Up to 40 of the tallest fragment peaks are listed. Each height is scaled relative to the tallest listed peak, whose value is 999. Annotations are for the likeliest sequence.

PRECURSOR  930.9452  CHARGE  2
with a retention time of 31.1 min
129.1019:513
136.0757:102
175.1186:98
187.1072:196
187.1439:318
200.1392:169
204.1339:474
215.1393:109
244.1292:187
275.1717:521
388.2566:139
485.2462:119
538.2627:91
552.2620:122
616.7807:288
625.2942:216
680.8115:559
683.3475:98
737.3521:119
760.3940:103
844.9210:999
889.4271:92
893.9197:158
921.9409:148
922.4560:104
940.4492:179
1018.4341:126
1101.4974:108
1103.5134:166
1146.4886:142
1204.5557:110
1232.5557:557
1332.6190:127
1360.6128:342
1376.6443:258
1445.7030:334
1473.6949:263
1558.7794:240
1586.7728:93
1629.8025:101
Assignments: y1 +R (175.1186), y8 (760.3940), y13 (1376.6443), y16++ +VGR (844.9210), b4 (485.2462), b9 (1101.4974), a2 (244.1292), precursor-H2O++ (921.9409)
Rank 1: D(+57.02)VGRPNFEESGPTSVGR
Match probability: 30%
Other contenders: (+57.02)-DVGRPNFEESGPTSVGR (confidence 10%)
The site of the modification is ambiguous.

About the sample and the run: The sample analysed here came from Mus musculus. Conditions of this sample: material: keratinocytes; genotype: Cre-inducible TurboID-MAP3K1 transgenic. The proteins underwent trypsin digestion. The measurements used Orbitrap Eclipse as the mass spectrometer and HCD for fragmentation.